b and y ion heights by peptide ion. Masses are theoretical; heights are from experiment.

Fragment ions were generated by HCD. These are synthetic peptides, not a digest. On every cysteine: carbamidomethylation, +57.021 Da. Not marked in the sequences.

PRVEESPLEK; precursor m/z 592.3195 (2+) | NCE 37
147.113 = 100 = y1+
698.347 = 99 = b6+
908.484 = 58 = b8+
1037.526 = 45 = b9+
276.155 = 38 = y2+
611.315 = 35 = b5+
398.203 = 17 = b7++
482.272 = 13 = b4+
349.677 = 11 = b6++

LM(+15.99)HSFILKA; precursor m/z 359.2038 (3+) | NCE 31
218.150 = 100 = y2+
331.234 = 46 = y3+
632.286 = 24 = b5+
398.186 = 20 = b3+
444.318 = 13 = y4+
745.370 = 10 = b6+
261.127 = 9 = b2+

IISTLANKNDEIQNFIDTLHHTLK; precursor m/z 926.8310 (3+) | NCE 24
851.444 = 100 = b15++
1126.077 = 94 = y19++
964.521 = 72 = y8+
1077.605 = 63 = y9+
227.175 = 56 = b2+
1276.659 = 55 = y22++
635.362 = 41 = y5+
1199.627 = 37 = b11+
498.303 = 33 = y4+
1090.558 = 29 = y18++
361.245 = 26 = y3+
777.910 = 25 = b14++
1312.711 = 24 = b12+
849.494 = 23 = y7+
612.840 = 23 = y10++
1338.716 = 22 = y11+
600.317 = 21 = b11++
1224.674 = 21 = y10+
669.862 = 21 = y11++
720.888 = 20 = b13++
415.255 = 19 = b4+
1141.095 = 18 = b20++
733.891 = 16 = y12++
425.251 = 14 = y7++
147.113 = 14 = y1+
1209.624 = 13 = b21++
656.859 = 13 = b12++
748.446 = 12 = y6+
1466.775 = 12 = y12+
790.433 = 11 = y13++
1033.537 = 11 = y17++
969.489 = 10 = y16++
1260.148 = 10 = b22++
314.207 = 10 = b3+
907.986 = 9 = b16++
260.197 = 9 = y2+
528.339 = 9 = b5+

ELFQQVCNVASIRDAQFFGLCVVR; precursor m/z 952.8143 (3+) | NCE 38
175.119 = 100 = y1+
1056.527 = 85 = y18++
243.134 = 71 = b2+
1106.062 = 53 = y19++
1196.625 = 50 = y10+
869.956 = 42 = y15++
1170.091 = 31 = y20++
703.392 = 29 = y6+
976.512 = 28 = y17++
850.460 = 28 = y7+
1311.651 = 27 = y11+
997.529 = 25 = y8+
834.438 = 22 = y14++
1125.587 = 21 = y9+
919.491 = 21 = y16++
533.286 = 15 = y4+
1234.120 = 13 = y21++
1162.578 = 10 = b20++
790.922 = 10 = y13++
274.187 = 10 = y2+
1307.655 = 10 = y22++
373.256 = 9 = y3+
734.380 = 7 = y12++
390.202 = 7 = b3+
518.261 = 7 = b4+
646.370 = 5 = y5+
267.147 = 5 = y4++

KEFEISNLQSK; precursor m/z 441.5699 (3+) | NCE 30
534.256 = 100 = b4+
676.362 = 80 = y6+
589.330 = 59 = y5+
475.287 = 50 = y4+
234.145 = 46 = y2+
647.340 = 40 = b5+
362.203 = 35 = y3+
258.145 = 28 = b2+
405.213 = 21 = b3+
147.113 = 15 = y1+
848.415 = 7 = b7+
734.372 = 5 = b6+
533.282 = 5 = y9++
367.690 = 4 = b6++
789.446 = 4 = y7+
238.147 = 4 = y4++

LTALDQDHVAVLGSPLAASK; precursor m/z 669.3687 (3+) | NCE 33
730.409 = 100 = y8+
1013.599 = 55 = y11+
843.493 = 54 = y9+
586.356 = 44 = y6+
215.139 = 37 = b2+
234.145 = 28 = y2+
942.562 = 27 = y10+
305.182 = 26 = y3+
376.219 = 24 = y4+
1064.537 = 22 = b10+
673.388 = 21 = y7+
1163.605 = 20 = b11+
147.113 = 19 = y1+
1112.667 = 17 = y12+
993.500 = 13 = b9+
625.367 = 11 = y13++
894.432 = 9 = b8+
337.198 = 7 = y7++
293.682 = 7 = y6++
532.772 = 6 = b10++
556.837 = 5 = y12++
682.880 = 5 = y14++
489.303 = 5 = y5+
667.359 = 4 = b13++

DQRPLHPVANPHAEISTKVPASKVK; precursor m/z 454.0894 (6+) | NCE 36
315.203 = 100 = y6++
629.398 = 70 = y6+
610.331 = 50 = b5+
521.599 = 50 = b14+++
147.113 = 42 = y1+
374.198 = 40 = b6++
461.308 = 36 = y4+
747.390 = 36 = b6+
246.181 = 34 = y2+
564.799 = 31 = b10++
532.345 = 23 = y5+
478.585 = 20 = b13+++
507.778 = 19 = b9++
400.194 = 19 = b3+
454.906 = 17 = b12+++
472.259 = 17 = b8++
374.276 = 12 = y3+
559.294 = 10 = b15+++
231.158 = 10 = y4++
613.325 = 8 = b11++
522.824 = 7 = y10++
728.466 = 7 = y7+
422.725 = 7 = b7++
364.737 = 6 = y7++
781.895 = 6 = b14++
588.304 = 5 = b16+++
244.093 = 4 = b2+
681.855 = 4 = b12++
428.784 = 3 = y8++
531.310 = 3 = y15+++
210.471 = 3 = y6+++
497.247 = 3 = b4+
319.875 = 3 = y9+++
200.601 = 3 = b3++
838.437 = 3 = b15++
679.406 = 3 = y13++
621.987 = 2 = b17+++
282.152 = 2 = b7+++
187.642 = 2 = y3++
717.373 = 2 = b13++
643.888 = 2 = y12++
498.959 = 2 = y14+++
658.377 = 2 = y19+++
569.325 = 2 = y16+++
881.953 = 2 = b16++
348.885 = 2 = y10+++
664.685 = 2 = b18+++
593.004 = 1 = y17+++
932.477 = 1 = b17++
286.192 = 1 = y8+++
1128.591 = 1 = b10+
249.127 = 1 = b4++
305.669 = 1 = b5++
243.494 = 1 = y7+++
266.676 = 1 = y5++

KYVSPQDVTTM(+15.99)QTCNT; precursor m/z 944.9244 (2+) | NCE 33
478.266 = 100 = b4+
917.473 = 85 = b8+
391.234 = 84 = b3+
394.139 = 62 = y3+
818.404 = 56 = b7+
1018.520 = 46 = b9+
703.377 = 36 = b6+
234.108 = 32 = y2+
1119.568 = 24 = b10+
495.187 = 22 = y4+
292.166 = 20 = b2+
1266.604 = 16 = b11+
748.359 = 16 = b13++
623.245 = 13 = y5+
1394.662 = 11 = b12+
770.281 = 8 = y6+
828.374 = 7 = b14++
972.376 = 6 = y8+
871.328 = 5 = y7+
1495.710 = 5 = b13+
633.805 = 4 = b11++
697.835 = 3 = b12++
120.066 = 3 = y1+

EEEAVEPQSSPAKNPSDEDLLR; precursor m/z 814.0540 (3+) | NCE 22
877.439 = 100 = y16++
941.961 = 67 = y17++
991.495 = 27 = y18++
1027.013 = 17 = y19++
1091.535 = 16 = y20++
558.241 = 11 = b5+
259.092 = 10 = b2+
677.852 = 9 = y12++
944.468 = 9 = y8+
459.172 = 9 = b4+
687.283 = 7 = b6+
764.884 = 7 = y14++
472.738 = 7 = y8++
388.135 = 7 = b3+
721.368 = 5 = y13++
1058.511 = 3 = y9+
593.807 = 2 = y10++
645.357 = 2 = y5+
748.847 = 2 = b14++
828.913 = 2 = y15++
529.759 = 2 = y9++
760.384 = 2 = y6+
847.416 = 2 = y7+
401.287 = 1 = y3+

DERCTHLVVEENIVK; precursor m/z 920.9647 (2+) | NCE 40
456.703 = 100 = b7++
506.237 = 90 = b8++
799.315 = 40 = b6+
555.772 = 38 = b9++
147.113 = 37 = y1+
684.814 = 29 = b11++
246.181 = 28 = y2+
620.293 = 27 = b10++
1011.468 = 26 = b8+
912.399 = 25 = b7+
741.836 = 11 = b12++
1110.536 = 9 = b9+
1239.579 = 7 = b10+
1368.621 = 5 = b11+
662.256 = 5 = b5+
359.265 = 5 = y3+

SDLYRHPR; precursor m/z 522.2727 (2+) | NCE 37
421.243 = 100 = y6++
175.119 = 66 = y1+
272.172 = 44 = y2+
635.315 = 27 = b5+
409.231 = 26 = y3+
203.066 = 18 = b2+
772.374 = 17 = b6+
316.150 = 10 = b3+
364.701 = 4 = y5++
283.169 = 4 = y4++
565.332 = 4 = y4+
478.757 = 3 = y7++